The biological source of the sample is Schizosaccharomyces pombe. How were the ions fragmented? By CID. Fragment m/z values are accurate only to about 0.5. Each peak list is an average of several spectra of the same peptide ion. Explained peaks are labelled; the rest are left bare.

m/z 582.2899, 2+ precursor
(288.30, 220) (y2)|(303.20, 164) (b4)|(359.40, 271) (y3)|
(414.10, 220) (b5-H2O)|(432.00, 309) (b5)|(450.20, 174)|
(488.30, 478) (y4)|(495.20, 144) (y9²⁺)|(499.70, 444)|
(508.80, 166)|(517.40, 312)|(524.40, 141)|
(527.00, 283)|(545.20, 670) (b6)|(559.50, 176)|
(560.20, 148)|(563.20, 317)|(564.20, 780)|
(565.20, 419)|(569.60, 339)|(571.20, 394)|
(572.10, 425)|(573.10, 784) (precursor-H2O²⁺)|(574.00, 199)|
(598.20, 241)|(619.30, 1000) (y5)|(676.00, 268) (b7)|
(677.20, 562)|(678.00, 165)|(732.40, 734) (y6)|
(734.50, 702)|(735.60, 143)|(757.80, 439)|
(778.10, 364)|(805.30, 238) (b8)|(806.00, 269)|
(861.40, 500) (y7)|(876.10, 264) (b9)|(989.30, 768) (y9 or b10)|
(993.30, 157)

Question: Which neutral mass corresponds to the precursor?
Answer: A neutral mass of 1162.565 Da follows from (m/z − 1.00728) × 2.

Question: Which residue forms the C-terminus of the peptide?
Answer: R (arginine).

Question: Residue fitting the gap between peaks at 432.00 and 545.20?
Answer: The observed gap, 113.20, agrees with the residue mass of leucine or isoleucine (L/I), 113.08.

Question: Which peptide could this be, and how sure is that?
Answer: SSGAEIMEAIR
Confidence: high, 99%
Runners-up: none

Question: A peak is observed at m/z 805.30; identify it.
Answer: The peak at m/z 805.30 is assigned to b8, which represents the first 8 residues (SSGAEIME), charge 1+.